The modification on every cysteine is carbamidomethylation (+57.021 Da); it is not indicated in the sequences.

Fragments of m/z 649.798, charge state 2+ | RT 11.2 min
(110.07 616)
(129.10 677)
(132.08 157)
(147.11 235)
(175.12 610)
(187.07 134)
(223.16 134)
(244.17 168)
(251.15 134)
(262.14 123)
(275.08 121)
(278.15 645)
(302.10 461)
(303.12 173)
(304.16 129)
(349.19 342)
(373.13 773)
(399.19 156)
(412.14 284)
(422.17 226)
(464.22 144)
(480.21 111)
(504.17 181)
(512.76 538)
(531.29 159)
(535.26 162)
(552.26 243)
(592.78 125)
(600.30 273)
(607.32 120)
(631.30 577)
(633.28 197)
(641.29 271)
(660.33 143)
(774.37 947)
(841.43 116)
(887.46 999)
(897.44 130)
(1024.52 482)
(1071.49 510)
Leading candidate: NCHLNENIER (prob. 0.99)
Chemical formula: C51H83N19O19S
Calculated mass: 1297.5833 Da
Share of listed intensity explained: 44%
Bonds covered: 8 of 9
Organism: Bos taurus
Observed mass: 1297.581 Da
Order taken from the database: N7-I8
Annotated peaks: 175.12 (y1), 304.16 (y2), 531.29 (y4), 660.33 (y5), 774.37 (y6), 887.46 (y7), 1024.52 (y8), 512.76 (y8^2), 592.78 (y9^2), 275.08 (b2), 412.14 (b3), 641.29 (parent-17^2), 251.15 (internal HL), 110.07 (H immonium)

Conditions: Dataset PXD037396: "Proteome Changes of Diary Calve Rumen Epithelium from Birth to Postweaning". Sample from Bos taurus. Digestion: trypsin. Run on Q Exactive HF, fragmented with HCD.